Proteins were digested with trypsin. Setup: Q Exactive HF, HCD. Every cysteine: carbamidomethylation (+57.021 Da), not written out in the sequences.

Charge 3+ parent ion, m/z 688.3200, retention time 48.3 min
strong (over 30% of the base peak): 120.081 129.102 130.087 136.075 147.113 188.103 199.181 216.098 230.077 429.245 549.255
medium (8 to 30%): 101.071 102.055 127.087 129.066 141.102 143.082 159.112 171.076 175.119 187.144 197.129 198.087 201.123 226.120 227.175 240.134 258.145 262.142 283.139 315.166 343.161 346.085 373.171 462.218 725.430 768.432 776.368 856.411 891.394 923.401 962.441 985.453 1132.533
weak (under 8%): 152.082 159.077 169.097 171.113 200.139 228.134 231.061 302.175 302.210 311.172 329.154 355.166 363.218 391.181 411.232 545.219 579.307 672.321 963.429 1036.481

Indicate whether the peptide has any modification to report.
No.

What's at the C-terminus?
K, lysine.

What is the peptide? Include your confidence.
NTLDDDEKGLADNLSAEDK, probability 0.99

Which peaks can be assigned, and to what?
129.102 y1-H2O; 188.103 a2; 147.113 y1; 216.098 b2; 549.255 y5; 130.087 y1-NH3; 1132.533 y11; 198.087 b2-H2O; 962.441 y9; 262.142 y2; 343.161 DNL internal; 462.218 y4; 373.171 y3-H2O; 315.166 EKG internal; 346.085 DDD internal; 891.394 y8; 102.055 Imm-E; 776.368 y7; 391.181 y3; 311.172 b3-H2O

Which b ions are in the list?
b2.

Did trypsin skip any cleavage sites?
Cleavage did not occur after K8; the total is 1.

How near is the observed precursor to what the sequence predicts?
The computed m/z is 688.3186; the error is therefore +2.1 ppm.

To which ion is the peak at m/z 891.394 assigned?
m/z 891.394 corresponds to y8, i.e. the last 8 residues (DNLSAEDK), charge 1+.